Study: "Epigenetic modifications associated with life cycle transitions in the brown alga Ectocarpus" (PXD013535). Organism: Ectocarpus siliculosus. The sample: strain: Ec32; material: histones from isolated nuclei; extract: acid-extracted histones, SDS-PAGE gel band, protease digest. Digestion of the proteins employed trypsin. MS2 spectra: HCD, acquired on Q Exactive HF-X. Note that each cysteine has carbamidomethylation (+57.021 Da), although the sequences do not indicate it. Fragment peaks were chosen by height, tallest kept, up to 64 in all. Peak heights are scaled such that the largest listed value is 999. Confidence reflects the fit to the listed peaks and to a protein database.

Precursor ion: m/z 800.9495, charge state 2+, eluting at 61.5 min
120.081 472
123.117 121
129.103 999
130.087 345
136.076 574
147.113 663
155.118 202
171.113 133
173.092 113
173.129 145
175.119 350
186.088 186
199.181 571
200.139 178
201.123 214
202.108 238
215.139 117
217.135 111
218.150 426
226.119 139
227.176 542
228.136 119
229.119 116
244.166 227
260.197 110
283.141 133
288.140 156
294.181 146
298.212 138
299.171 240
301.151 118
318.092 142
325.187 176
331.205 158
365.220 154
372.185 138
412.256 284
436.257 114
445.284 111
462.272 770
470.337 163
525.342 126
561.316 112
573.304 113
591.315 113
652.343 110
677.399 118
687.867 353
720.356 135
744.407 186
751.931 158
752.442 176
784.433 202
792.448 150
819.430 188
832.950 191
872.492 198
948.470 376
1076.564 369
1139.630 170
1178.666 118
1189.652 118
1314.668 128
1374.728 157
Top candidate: LLANLKEVEEPFAK
Match confidence: 0.99
Competing matches: none found
PTMs: none | Molecular formula: C74H121N17O22 | Cleavages seen: 13 of 13 | Source protein: Adenylosuccinate lyase (Adsl, D8LG38) | Position in protein: 281-294 | Taxon: Ectocarpus siliculosus | Stretches of unproven order: none
Fragment assignments:
- 147.113: y1
- 218.150: y2
- 365.220: y3
- 462.272: y4
- 591.315: y5
- 720.356: y6
- 819.430: y7
- 948.470: y8
- 1076.564: y9
- 1189.652: y10
- 652.343: y11++
- 1374.728: y12
- 687.867: y12++
- 744.407: y13++
- 227.176: b2
- 298.212: b3
- 412.256: b4
- 525.342: b5
- 1139.630: b10
- 129.103: y1-H2O
- 130.087: y1-NH3
- 200.139: y2-H2O
- 201.123: y2-NH3
- 573.304: y5-H2O
- 561.316: b10-H2O++
- 199.181: a2
- 186.088: int(AN)
- 228.136: int(NL)
- 229.119: int(EV)
- 299.171: int(LAN)
- 120.081: Imm-F